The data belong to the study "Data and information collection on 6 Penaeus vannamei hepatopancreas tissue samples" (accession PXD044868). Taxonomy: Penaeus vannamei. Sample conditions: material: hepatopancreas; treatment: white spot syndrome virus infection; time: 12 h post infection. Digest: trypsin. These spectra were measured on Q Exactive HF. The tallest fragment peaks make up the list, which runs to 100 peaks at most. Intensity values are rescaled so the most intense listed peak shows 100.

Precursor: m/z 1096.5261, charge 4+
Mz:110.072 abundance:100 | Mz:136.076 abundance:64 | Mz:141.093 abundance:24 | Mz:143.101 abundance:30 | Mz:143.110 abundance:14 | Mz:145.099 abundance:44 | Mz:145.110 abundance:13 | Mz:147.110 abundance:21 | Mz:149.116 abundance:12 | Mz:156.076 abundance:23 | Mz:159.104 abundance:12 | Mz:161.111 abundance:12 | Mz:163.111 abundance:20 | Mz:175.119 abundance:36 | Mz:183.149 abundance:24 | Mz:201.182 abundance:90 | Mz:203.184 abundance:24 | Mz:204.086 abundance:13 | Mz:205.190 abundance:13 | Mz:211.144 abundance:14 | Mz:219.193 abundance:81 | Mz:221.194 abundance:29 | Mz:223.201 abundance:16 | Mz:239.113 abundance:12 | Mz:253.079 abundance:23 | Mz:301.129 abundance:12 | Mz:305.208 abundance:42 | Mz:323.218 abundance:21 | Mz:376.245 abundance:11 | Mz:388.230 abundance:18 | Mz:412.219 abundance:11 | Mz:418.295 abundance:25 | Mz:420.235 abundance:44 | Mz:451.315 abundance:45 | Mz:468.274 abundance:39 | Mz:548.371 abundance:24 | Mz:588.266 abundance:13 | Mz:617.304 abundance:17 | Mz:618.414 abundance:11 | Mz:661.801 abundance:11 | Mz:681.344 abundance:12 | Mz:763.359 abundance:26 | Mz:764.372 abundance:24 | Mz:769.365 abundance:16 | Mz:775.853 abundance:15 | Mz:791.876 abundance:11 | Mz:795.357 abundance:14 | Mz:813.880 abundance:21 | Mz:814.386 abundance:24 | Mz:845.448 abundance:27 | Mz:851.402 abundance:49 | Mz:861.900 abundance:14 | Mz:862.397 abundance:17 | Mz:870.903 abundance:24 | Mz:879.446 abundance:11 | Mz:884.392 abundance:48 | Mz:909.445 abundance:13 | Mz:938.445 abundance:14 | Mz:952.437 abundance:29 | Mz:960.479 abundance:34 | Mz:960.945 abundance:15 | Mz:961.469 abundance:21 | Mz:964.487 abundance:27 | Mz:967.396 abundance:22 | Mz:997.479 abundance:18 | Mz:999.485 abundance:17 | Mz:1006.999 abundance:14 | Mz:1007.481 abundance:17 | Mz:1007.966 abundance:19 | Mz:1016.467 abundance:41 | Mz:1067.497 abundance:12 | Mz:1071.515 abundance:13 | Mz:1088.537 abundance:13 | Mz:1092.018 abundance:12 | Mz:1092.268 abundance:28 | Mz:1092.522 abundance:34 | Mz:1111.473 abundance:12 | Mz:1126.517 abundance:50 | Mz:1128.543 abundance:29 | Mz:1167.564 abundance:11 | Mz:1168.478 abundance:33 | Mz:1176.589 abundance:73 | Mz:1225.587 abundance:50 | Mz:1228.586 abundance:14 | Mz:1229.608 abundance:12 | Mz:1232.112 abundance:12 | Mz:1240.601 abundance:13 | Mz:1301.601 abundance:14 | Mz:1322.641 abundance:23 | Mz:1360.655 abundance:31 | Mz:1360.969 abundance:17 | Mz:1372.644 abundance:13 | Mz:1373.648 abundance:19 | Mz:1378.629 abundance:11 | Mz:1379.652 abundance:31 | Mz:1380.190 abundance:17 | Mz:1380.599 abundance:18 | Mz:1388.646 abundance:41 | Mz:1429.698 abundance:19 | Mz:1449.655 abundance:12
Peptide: (+304.21)-YGEDDIEVYHTNYQPLEFTVAHRPEN(+0.98)DC(+57.02)YAK(+304.21)
Match probability: 95%
Mods: an iTRAQ 8-plex tag on the N-terminus, deamidation on N26, carbamidomethylation on C28 and an iTRAQ 8-plex tag on K31; Theoretical neutral mass: 4382.0687 Da; Precursor error: +1.5 ppm; Cleavages seen: 18 of 30; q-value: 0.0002; Protein match: thioredoxin-disulfide reductase (NADPH) (C7M84_005499, A0A3R7N326); Residues: 491-521; Taxon: Penaeus vannamei; Order not fixed by the main ion series: G2-D4, P15-L16, F18-R23, P24-N26, C28-A30
Ions assigned: {"451.315": "y1 +K(+304.21)", "845.448": "y4 +C(+57.02)YA", "960.479": "y5 +D", "1301.601": "y8 +PEN(+0.98)", "1006.999": "y14²⁺", "1071.515": "y15²⁺ +E", "1176.589": "y17²⁺ +PL", "1240.601": "y18²⁺ +Q", "1429.698": "y21²⁺ +TNY", "468.274": "b1 +(+304.21)-Y", "769.365": "b4 +GED", "884.392": "b5 +D", "997.479": "b6 +I", "1126.517": "b7 +E", "1225.587": "b8 +V", "1388.646": "b9 +Y", "763.359": "b10²⁺ +H", "813.880": "b11²⁺ +T", "870.903": "b12²⁺ +N", "952.437": "b13²⁺ +Y", "1016.467": "b14²⁺ +Q", "1167.564": "y17-H2O²⁺", "1232.112": "y18-NH3²⁺", "861.900": "b12-H2O²⁺", "862.397": "b12-NH3²⁺", "1007.966": "b14-NH3²⁺", "1360.655": "a9", "1092.018": "prec-H2O⁴⁺", "1092.268": "prec-NH3⁴⁺", "110.072": "Imm-H", "136.076": "Imm-Y", "814.386": "b11²⁺ iso1", "1092.522": "prec-NH3⁴⁺ iso1"}